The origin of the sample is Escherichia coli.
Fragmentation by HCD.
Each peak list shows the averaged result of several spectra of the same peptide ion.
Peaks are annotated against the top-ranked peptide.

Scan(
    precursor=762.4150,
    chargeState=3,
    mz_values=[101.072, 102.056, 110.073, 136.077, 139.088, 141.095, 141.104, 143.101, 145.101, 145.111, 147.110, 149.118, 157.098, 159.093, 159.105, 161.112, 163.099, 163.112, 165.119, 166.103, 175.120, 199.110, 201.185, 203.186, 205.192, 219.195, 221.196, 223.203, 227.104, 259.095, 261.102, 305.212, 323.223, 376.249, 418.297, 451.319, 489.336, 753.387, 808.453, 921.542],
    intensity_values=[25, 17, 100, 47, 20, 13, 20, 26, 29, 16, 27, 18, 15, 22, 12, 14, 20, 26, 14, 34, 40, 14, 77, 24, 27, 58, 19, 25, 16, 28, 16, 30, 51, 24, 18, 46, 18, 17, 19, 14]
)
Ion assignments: 175.120 y1; 753.387 y6; 376.249 b1; 489.336 b2; 808.453 b5; 921.542 b6; 101.072 Imm-Q; 102.056 Imm-E; 110.073 Imm-H; 305.212 tag ion
Ranking:
#1 [+304.2054]-ALFN[+0.9840]GLLQEQLAHQNQR, 90%
Calculated mass: 2284.2231 Da
Explained intensity: 28%
Order not shown by the fragments: F3-G5, L7-L11, A12-Q16